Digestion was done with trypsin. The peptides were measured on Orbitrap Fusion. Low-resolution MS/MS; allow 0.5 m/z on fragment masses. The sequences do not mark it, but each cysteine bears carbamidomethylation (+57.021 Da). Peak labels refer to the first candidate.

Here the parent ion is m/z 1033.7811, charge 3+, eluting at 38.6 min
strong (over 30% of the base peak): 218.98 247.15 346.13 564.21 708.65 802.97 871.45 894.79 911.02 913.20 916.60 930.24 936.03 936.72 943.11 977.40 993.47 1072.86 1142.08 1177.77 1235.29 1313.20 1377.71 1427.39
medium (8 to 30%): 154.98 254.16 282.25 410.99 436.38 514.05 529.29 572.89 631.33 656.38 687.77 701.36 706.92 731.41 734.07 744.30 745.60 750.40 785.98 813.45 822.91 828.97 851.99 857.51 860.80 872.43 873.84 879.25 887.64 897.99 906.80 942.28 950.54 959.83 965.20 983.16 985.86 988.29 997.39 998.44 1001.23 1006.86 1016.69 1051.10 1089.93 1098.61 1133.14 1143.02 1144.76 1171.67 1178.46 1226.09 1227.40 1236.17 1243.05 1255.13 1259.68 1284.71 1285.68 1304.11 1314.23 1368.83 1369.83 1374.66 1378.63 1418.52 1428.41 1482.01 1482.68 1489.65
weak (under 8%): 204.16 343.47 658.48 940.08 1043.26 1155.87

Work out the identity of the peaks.
- y5, 529.29
- y6^2+ +R, 343.47
- y7 +W, 871.45
- y7^2+, 436.38
- y10^2+ +ASD, 572.89
- y11 +D, 1259.68
- y12 +D, 1374.66
- y12^2+, 687.77
- y13 +D, 1489.65
- y13^2+, 745.60
- y14^2+ +D, 802.97
- y15^2+ +D, 860.80
- y16^2+ +Y, 942.28
- y19^2+ +QGQ, 1098.61
- y20^2+ +S, 1142.08
- y21^2+ +A, 1177.77
- y22^2+ +D, 1235.29
- y23^2+ +V, 1284.71
- y24^2+ +G, 1313.20
- y25^2+ +E, 1377.71
- y26^2+ +V, 1427.39
- b2 +M(ox)V, 247.15
- b3 +V, 346.13
- b6 +EGV, 631.33
- a2, 218.98
- y7 iso1, 872.43

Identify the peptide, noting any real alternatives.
{"M(ox)VVEGVDASQGQYDDDDDASDWRPAVSR": "firm"}

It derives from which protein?
RNA-binding NOB1-like protein (NOB1, Q9FLL1), residues 250 to 277 (not unique: other genes encoding it, 3).